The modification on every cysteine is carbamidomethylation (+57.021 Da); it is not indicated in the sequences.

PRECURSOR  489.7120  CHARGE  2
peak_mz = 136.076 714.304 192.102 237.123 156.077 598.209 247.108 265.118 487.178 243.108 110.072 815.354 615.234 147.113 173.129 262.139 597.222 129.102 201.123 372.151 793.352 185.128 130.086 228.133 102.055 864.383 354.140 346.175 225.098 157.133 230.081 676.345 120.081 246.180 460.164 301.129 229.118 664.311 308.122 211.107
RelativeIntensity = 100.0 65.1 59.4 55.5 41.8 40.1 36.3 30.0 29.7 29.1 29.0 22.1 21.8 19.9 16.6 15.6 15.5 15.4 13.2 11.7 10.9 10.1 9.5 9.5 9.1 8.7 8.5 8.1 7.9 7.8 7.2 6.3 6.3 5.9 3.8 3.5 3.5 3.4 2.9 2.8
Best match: YTVQDESH, 99%
Modifications: none | Theoretical neutral mass: 977.4090 Da | Share of listed intensity explained: 76% | Cleavages seen: 7 of 7 | Organism: Homo sapiens
Peak assignments:
* 102.055 = imm. E
* 110.072 = imm. H
* 136.076 = imm. Y
* 156.077 = y(1)
* 173.129 = TV-CO internal
* 201.123 = TV internal
* 225.098 = y(2)-H2O
* 228.133 = VQ internal
* 237.123 = a(2)
* 243.108 = y(2)
* 247.108 = b(2)-H2O
* 265.118 = b(2)
* 308.122 = y(5) 2+
* 346.175 = b(3)-H2O
* 354.140 = y(3)-H2O
* 372.151 = y(3)
* 460.164 = QDES internal
* 487.178 = y(4)
* 597.222 = y(5)-H2O
* 598.209 = y(5)-NH3
* 615.234 = y(5)
* 714.304 = y(6)
* 815.354 = y(7)

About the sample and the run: This sample is of Homo sapiens origin. Experimental condition: material: colorectal tissue, microdissected cells (FFPE); clinical group: cancer. Acquired with HCD fragmentation.